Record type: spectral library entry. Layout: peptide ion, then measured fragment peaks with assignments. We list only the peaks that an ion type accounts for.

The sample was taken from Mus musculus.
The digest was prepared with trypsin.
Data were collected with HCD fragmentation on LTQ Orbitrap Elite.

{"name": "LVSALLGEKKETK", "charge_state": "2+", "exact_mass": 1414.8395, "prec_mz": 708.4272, "productMz": [129.102,130.087,147.113,159.077,185.165,213.160,227.176,240.134,248.160,258.146,272.161,282.182,300.192,343.232,353.217,371.229,377.206,385.243,456.321,484.314,505.300,523.316,558.829,593.347,593.837,602.351,633.396,651.885,699.414,762.441,801.443,819.456,932.540,1045.624,1116.666,1168.688,1203.688], "I": [64,10,14,9,100,44,8,15,30,11,37,18,24,12,35,22,13,25,12,16,17,11,12,11,8,56,18,15,20,8,14,89,64,27,14,14,70], "label": ["y1-H2O","y1-NH3","y1","internal-SA","a2","b2","internal-LL","internal-EK-H2O","y2","internal-EK","internal-SAL","b3-H2O","b3","a4","b4-H2O","b4","y3","internal-SALL","a5","b5","y4","y9^2","y10^2","y11-H2O^2","y11-NH3^2","y11^2","y5","y12^2","prec-H2O^2","y6","y7-H2O","y7","y8","y9","y10","b11","y11"]}
Certainty: almost certain, 99%

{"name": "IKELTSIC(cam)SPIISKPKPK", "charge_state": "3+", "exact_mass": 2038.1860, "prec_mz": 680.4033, "productMz": [129.102,133.043,147.113,173.128,183.149,201.124,211.144,215.139,216.134,226.155,242.186,243.134,244.166,324.228,353.220,371.230,411.262,469.314,504.334,539.353,597.407,627.867,654.379,672.387,684.437,727.919,778.447,785.478,797.525,834.988,899.511,900.012,910.607,1007.658,1014.530,1032.536,1094.689,1129.602,1254.721], "I": [100,9,6,7,13,5,8,6,6,29,17,4,33,4,4,13,4,19,15,4,8,4,6,7,27,4,8,5,23,7,8,12,6,30,5,5,16,4,17], "label": ["y1-H2O","immonium C(cam)","y1","internal-SI-CO","internal-PI-CO","internal-SI","internal-PI","internal-LT","internal-SK","y2-H2O","b2","internal-EL","y2","internal-PII","b3-H2O","b3","internal-SPII","y4","y9^2","internal-PIISK","y5","y11^2","b6-H2O","b6","y6","y13^2","y14^2","b7","y7","y15^2","y16^2","y16^2+i","y8","y9","b9-H2O","b9","y10","b10","y11"]}
Certainty: almost certain, 99%

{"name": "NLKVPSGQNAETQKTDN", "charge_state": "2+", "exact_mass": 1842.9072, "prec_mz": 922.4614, "productMz": [200.139,228.134,242.185,338.218,339.202,356.229,427.303,437.287,438.273,455.297,477.230,555.252,689.302,695.317,706.335,835.369,913.952,1020.461,1188.524,1205.533,1239.624,1292.573,1371.616,1372.601,1389.623,1471.679,1488.694], "I": [47,27,7,5,10,30,6,16,17,100,12,4,4,8,10,3,10,3,4,4,4,5,11,33,80,7,13], "label": ["a2","b2","internal-LK","b3-H2O","b3-NH3","b3","a4","b4-H2O","b4-NH3","b4","y4","internal-PSGQNA","y6-NH3","y13^2","y6","y7","prec-NH3^2","y9","y11-NH3","y11","b12","y12","y13-H2O","y13-NH3","y13","y14-NH3","y14"]}
Certainty: almost certain, 99%